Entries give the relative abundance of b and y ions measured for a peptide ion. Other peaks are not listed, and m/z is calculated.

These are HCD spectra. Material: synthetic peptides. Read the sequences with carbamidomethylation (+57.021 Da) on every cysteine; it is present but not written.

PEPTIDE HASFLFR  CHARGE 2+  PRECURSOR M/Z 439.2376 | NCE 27
175.12/13 [y1]
209.10/72 [b2]
296.14/4 [b3]
322.19/3 [y2]
435.27/4 [y3]
443.20/2 [b4]
556.29/6 [b5]
582.34/11 [y4]
669.37/100 [y5]
703.36/2 [b6]
740.41/91 [y6]

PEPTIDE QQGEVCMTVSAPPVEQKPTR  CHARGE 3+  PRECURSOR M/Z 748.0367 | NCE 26
175.12/1 [y1]
257.12/7 [b2]
373.22/4 [y3]
379.71/1 [y6++]
443.19/1 [b4]
477.77/4 [y8++]
501.31/1 [y4]
526.30/100 [y9++]
542.26/4 [b5]
561.82/7 [y10++]
605.33/18 [y11++]
629.37/3 [y5]
654.87/11 [y12++]
702.29/3 [b6]
705.39/16 [y13++]
758.42/5 [y6]
770.91/12 [y14++]
833.33/4 [b7]
850.93/30 [y15++]
900.46/16 [y16++]
934.38/4 [b8]
954.54/13 [y8]
964.98/3 [y17++]
993.49/18 [y18++]
1051.59/55 [y9]
1122.63/4 [y10]
1191.51/1 [b11]
1209.66/12 [y11]
1308.73/1 [y12]

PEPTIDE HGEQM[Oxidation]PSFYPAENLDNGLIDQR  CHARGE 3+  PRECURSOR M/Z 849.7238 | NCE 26
175.12/5 [y1]
300.12/5 [b5++]
303.18/49 [y2]
324.13/1 [b3]
392.16/6 [b7++]
418.20/29 [y3]
452.19/4 [b4]
465.69/5 [b8++]
531.29/24 [y4]
547.22/8 [b9++]
595.75/6 [b10++]
599.22/30 [b5]
631.27/5 [b11++]
644.37/8 [y5]
695.79/2 [b12++]
701.39/21 [y6]
727.87/42 [y13++]
752.81/1 [b13++]
783.31/6 [b7]
815.44/28 [y7]
952.40/14 [b17++]
974.97/2 [y17++]
1043.55/17 [y9]
1093.44/100 [b9]
1157.59/25 [y10]
1261.53/8 [b11]
1286.63/10 [y11]
1357.67/8 [y12]
1390.57/9 [b12]
1454.72/28 [y13]
1504.62/4 [b13]

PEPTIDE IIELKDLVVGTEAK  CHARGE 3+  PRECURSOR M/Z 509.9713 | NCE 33
147.11/17 [y1]
218.15/49 [y2]
224.62/1 [y4++]
227.18/44 [b2]
253.13/1 [y5++]
302.67/8 [y6++]
347.19/9 [y3]
352.20/1 [y7++]
356.22/20 [b3]
356.72/2 [b6++]
413.26/2 [b7++]
448.24/15 [y4]
462.79/1 [b8++]
469.30/5 [b4]
505.26/100 [y5]
530.31/27 [y10++]
586.85/15 [y11++]
591.36/1 [b11++]
597.40/2 [b5]
604.33/93 [y6]
651.37/19 [y12++]
703.40/21 [y7]
707.91/21 [y13++]
712.42/17 [b6]
816.48/12 [y8]
825.51/21 [b7]
924.58/9 [b8]
931.51/26 [y9]
1059.60/8 [y10]
1172.69/3 [y11]
1301.73/1 [y12]

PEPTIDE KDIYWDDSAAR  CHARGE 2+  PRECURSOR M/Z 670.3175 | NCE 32
175.12/21 [y1]
244.13/35 [b2]
246.16/2 [y2]
317.19/3 [y3]
357.21/29 [b3]
404.23/45 [y4]
519.25/38 [y5]
520.28/20 [b4]
634.28/53 [y6]
706.36/5 [b5]
820.36/100 [y7]
936.41/4 [b7]
983.42/97 [y8]
1094.48/2 [b9]
1096.51/48 [y9]
1165.52/2 [b10]
1211.53/57 [y10]

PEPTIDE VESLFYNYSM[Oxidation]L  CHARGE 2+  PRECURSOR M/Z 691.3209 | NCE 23
132.10/19 [y1]
229.12/59 [b2]
279.14/66 [y2]
316.15/35 [b3]
366.17/97 [y3]
429.23/23 [b4]
529.23/61 [y4]
576.30/37 [b5]
643.28/100 [y5]
739.37/33 [b6]
806.34/96 [y6]
853.41/27 [b7]
953.41/47 [y7]
1016.47/25 [b8]
1066.49/8 [y8]
1103.50/15 [b9]
1153.52/15 [y9]
1250.54/15 [b10]

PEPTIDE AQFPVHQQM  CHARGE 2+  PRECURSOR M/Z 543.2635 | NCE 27
150.06/6 [y1]
200.10/100 [b2]
278.12/2 [y2]
347.17/17 [b3]
370.18/8 [y6++]
406.18/2 [y3]
443.72/14 [y7++]
444.22/6 [b4]
468.74/3 [b8++]
642.30/4 [y5]
739.36/97 [y6]
886.42/97 [y7]
936.47/4 [b8]

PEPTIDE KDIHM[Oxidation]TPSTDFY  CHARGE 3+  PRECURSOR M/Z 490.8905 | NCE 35
182.08/100 [y1]
244.13/4 [b2]
247.64/1 [b4++]
321.16/1 [b5++]
329.15/9 [y2]
357.21/4 [b3]
371.68/5 [b6++]
420.21/3 [b7++]
463.72/7 [b8++]
494.27/9 [b4]
514.25/3 [b9++]
571.76/22 [b10++]
614.27/1 [y10++]
641.31/4 [b5]
645.30/1 [b11++]
742.36/7 [b6]
839.41/1 [b7]
926.44/1 [b8]
1027.49/1 [b9]
1142.51/4 [b10]

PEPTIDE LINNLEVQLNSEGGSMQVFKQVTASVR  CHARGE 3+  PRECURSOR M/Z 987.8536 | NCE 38
175.12/42 [y1]
227.18/49 [b2]
274.19/10 [y2]
341.22/36 [b3]
361.22/31 [y3]
432.26/35 [y4]
455.26/35 [b4]
533.30/72 [y5]
568.35/21 [b5]
632.37/58 [y6]
697.38/10 [y12++]
697.39/10 [b6]
740.90/6 [y13++]
760.43/89 [y7]
769.41/5 [y14++]
797.92/17 [y15++]
862.44/6 [y16++]
888.53/66 [y8]
905.96/16 [y17++]
962.98/13 [y18++]
1019.52/17 [y19++]
1035.59/100 [y9]
1037.60/8 [b9]
1083.55/6 [y20++]
1134.66/52 [y10]
1262.72/40 [y11]
1393.76/23 [y12]
1480.79/14 [y13]
1537.82/18 [y14]
1594.84/48 [y15]
1723.88/10 [y16]
1810.91/12 [y17]
1924.95/7 [y18]
1926.96/6 [b18]